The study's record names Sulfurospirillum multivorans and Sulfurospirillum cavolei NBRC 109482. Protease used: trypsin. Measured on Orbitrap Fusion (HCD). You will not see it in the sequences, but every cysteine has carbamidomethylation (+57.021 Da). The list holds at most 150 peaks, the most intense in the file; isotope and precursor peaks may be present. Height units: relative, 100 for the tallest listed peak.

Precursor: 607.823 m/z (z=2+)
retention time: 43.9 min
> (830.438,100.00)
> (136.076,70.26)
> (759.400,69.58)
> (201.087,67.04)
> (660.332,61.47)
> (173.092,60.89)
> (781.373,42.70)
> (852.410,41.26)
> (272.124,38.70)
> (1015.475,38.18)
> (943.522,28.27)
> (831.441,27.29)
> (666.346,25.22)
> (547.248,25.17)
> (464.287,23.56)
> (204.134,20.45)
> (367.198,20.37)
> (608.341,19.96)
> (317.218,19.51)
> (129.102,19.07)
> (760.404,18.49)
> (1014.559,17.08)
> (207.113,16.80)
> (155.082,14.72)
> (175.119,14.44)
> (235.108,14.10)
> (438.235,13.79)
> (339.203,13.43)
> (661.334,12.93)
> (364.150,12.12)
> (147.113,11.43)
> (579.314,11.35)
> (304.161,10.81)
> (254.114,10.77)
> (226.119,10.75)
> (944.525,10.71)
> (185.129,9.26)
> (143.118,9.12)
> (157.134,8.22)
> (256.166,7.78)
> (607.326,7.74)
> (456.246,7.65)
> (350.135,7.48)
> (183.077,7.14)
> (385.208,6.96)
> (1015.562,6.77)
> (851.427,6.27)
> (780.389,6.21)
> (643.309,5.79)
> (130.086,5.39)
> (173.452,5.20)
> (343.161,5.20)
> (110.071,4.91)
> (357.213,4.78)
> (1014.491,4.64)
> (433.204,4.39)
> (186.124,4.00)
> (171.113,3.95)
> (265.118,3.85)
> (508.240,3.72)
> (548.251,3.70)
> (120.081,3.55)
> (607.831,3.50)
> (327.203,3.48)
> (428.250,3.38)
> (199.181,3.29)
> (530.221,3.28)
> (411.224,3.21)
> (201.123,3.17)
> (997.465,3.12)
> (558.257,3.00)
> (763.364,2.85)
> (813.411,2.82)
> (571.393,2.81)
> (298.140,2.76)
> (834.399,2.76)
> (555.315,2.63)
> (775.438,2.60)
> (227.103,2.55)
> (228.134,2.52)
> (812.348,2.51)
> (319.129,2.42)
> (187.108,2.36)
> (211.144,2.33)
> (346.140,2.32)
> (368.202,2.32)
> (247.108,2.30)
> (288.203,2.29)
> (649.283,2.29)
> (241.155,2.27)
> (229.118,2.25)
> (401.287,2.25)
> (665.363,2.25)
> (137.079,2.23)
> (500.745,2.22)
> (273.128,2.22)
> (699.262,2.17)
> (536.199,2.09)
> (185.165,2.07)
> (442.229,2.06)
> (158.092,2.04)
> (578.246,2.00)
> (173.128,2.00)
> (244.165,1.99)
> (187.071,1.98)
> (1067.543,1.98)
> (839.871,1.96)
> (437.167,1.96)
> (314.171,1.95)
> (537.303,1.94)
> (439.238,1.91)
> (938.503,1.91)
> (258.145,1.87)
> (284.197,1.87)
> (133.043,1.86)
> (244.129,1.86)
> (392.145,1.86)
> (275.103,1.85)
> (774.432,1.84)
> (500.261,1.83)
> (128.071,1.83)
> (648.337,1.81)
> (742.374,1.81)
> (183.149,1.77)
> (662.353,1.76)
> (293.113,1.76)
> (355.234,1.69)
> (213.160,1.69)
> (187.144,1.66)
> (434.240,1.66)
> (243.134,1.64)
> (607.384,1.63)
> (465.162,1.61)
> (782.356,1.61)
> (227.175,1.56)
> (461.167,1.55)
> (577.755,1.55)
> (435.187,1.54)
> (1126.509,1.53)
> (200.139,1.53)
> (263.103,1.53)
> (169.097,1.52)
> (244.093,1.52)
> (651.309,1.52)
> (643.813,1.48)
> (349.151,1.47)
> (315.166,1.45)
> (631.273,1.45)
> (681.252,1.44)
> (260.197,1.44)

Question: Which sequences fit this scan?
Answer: EAALAVLNEER
Conf.: confident

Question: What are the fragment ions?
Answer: 175.119 -> y(1), 304.161 -> y(2), 433.204 -> y(3), 547.248 -> y(4), 660.332 -> y(5), 759.400 -> y(6), 830.438 -> y(7), 943.522 -> y(8), 1014.559 -> y(9), 201.087 -> b(2), 272.124 -> b(3), 385.208 -> b(4), 456.246 -> b(5), 555.315 -> b(6), 158.092 -> y(1)-NH3, 530.221 -> y(4)-NH3, 643.309 -> y(5)-NH3, 742.374 -> y(6)-NH3, 813.411 -> y(7)-NH3, 183.077 -> b(2)-H2O, 254.114 -> b(3)-H2O, 367.198 -> b(4)-H2O, 438.235 -> b(5)-H2O, 537.303 -> b(6)-H2O, 173.092 -> a(2), 244.129 -> a(3), 357.213 -> a(4), 428.250 -> a(5), 143.118 -> internal AV-CO, 157.134 -> internal AL-CO, 171.113 -> internal AV, 185.129 -> internal AL, 185.165 -> internal VL-CO, 200.139 -> internal LN-CO, 213.160 -> internal VL, 228.134 -> internal LN, 244.093 -> internal NE, 256.166 -> internal AAL, 284.197 -> internal LAV, 327.203 -> internal VLN, 355.234 -> internal ALAV, 273.128 -> b(3) isotope, 368.202 -> b(4)-H2O isotope, 439.238 -> b(5)-H2O isotope, 548.251 -> y(4) isotope, 661.334 -> y(5) isotope, 760.404 -> y(6) isotope, 831.441 -> y(7) isotope, 944.525 -> y(8) isotope, 1015.562 -> y(9) isotope

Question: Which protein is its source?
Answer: HD/GGDEF domain regulatory protein (SMUL_2142, A0AA86E075, Sulfurospirillum multivorans), residues 375 to 385.

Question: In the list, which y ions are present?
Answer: y1, y2, y3, y4, y5, y6, y7, y8 and y9.